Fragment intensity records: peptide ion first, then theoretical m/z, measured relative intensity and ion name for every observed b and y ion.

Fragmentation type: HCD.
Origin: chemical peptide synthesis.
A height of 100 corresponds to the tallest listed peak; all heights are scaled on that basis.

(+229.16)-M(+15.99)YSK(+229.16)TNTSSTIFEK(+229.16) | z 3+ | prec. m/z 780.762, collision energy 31
376.28 65 y_1
377.21 18 b_1
492.78 8 b_4^2+
505.32 32 y_2
540.27 7 b_2
543.31 11 b_5^2+
600.33 17 b_6^2+
650.85 23 b_7^2+
652.39 100 y_3
694.37 29 b_8^2+
737.88 24 b_9^2+
765.47 46 y_4
788.41 62 b_10^2+
844.95 42 b_11^2+
857.49 10 y_11^2+
866.52 30 y_5
901.01 20 y_12^2+
918.48 25 b_12^2+
953.55 38 y_6
982.54 49 y_13^2+
1040.58 36 y_7
1141.63 17 y_8
1255.67 14 y_9
1356.72 10 y_10

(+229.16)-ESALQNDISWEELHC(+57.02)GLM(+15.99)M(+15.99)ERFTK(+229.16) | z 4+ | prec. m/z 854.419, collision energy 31
517.28 20 b_3
557.61 20 y_11^3+
630.37 60 b_4
687.36 20 y_9^2+
743.35 20 y_15^3+
758.42 40 b_5
767.37 60 y_10^2+
772.37 40 y_16^3+
835.90 80 y_11^2+
892.45 20 y_12^2+
941.46 40 b_14^2+
956.97 40 y_13^2+
987.49 100 b_7
1021.49 40 y_14^2+
1100.58 60 b_8
1158.04 60 y_16^2+
1187.61 60 b_9

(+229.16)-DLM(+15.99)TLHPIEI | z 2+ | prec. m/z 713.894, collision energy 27
261.14 10 y_2
345.20 3 b_1
471.28 97 y_4
478.76 59 b_6^2+
527.28 15 b_7^2+
583.83 79 b_8^2+
608.34 12 y_5
648.35 100 b_9^2+
706.36 10 b_4
819.45 35 b_5
956.51 93 b_6

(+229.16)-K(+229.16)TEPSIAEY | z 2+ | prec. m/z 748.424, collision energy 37
182.08 8 y_1
457.79 15 b_4^2+
501.31 100 b_5^2+
557.85 44 b_6^2+
587.43 9 b_1
593.37 38 b_7^2+
657.89 18 b_8^2+
679.33 1 y_6
688.48 4 b_2
817.52 16 b_3
914.57 2 b_4
1001.60 14 b_5
1114.69 5 b_6
1185.72 3 b_7

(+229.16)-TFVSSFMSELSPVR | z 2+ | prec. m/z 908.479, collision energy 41
175.12 100 y_1
331.22 63 b_1
371.24 20 y_3
458.27 17 y_4
478.29 54 b_2
571.36 36 y_5
577.35 33 b_3
664.39 20 b_4
751.42 27 b_5
787.43 10 y_7
898.49 29 b_6
918.47 7 y_8
1029.53 12 b_7
1065.54 11 y_9
1116.56 10 b_8
1152.57 12 y_10
1239.60 19 y_11
1245.60 8 b_9
1338.67 7 y_12

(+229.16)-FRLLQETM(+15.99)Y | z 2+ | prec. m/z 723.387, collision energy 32
182.08 15 y_1
329.12 21 y_2
377.24 5 b_1
380.26 7 b_4^2+
430.16 10 y_3
444.29 19 b_5^2+
508.81 69 b_6^2+
533.34 10 b_2
559.33 100 b_7^2+
632.85 68 b_8^2+
646.42 5 b_3
687.27 2 y_5
759.51 15 b_4
887.57 15 b_5
1016.61 24 b_6
1069.53 2 y_8
1117.66 20 b_7
1264.69 2 b_8

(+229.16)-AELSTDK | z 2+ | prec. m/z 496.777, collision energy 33
147.11 72 y_1
262.14 44 y_2
363.19 20 y_3
430.25 42 b_2
543.33 55 b_3
630.37 57 b_4
731.41 32 b_5
846.44 100 b_6